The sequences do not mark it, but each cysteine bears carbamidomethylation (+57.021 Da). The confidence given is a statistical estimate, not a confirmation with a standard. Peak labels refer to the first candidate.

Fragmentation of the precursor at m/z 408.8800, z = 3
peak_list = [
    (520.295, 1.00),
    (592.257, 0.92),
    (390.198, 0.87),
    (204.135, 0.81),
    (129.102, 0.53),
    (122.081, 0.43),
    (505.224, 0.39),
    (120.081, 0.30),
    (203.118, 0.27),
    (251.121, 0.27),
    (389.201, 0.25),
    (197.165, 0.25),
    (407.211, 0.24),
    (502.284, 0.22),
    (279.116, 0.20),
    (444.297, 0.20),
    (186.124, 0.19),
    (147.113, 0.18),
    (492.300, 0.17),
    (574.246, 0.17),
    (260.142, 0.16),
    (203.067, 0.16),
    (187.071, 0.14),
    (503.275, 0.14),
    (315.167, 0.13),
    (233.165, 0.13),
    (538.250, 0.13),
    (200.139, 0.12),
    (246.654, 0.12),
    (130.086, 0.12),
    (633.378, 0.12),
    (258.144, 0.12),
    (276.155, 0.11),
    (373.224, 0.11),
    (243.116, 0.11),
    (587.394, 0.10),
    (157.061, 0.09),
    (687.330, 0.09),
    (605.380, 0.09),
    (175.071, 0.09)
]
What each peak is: {"147.113": "y1", "204.135": "y2", "390.198": "y4", "505.224": "y5", "592.257": "y6", "260.142": "b2", "407.211": "b3", "520.295": "b4", "633.378": "b5", "129.102": "y1-H2O", "130.086": "y1-NH3", "186.124": "y2-H2O", "315.167": "y3-H2O", "574.246": "y6-H2O", "687.330": "y7-H2O", "243.116": "b2-NH3", "389.201": "b3-H2O", "502.284": "b4-H2O", "492.300": "a4", "605.380": "a5", "175.071": "internal-SD-CO", "187.071": "internal-GE", "203.067": "internal-SD", "251.121": "internal-MF-CO", "279.116": "internal-MF", "120.081": "immonium F"}
Suggested sequence: KMFILSDGEGK
Certainty: 0.99
Next best: none close
Molecular formula: C54H89N13O17S | Cleavages seen: 8 of 10 | From protein: Replication protein A 14 kDa subunit (RPA3, P35244) | Protein positions: 39-49 | Protein's organism: Homo sapiens | Observed mass: 1223.618 Da | Order not fixed by the main ion series: K1-M2, G8-E9

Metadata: Biological source: Homo sapiens. Tandem mass spectra were obtained by HCD.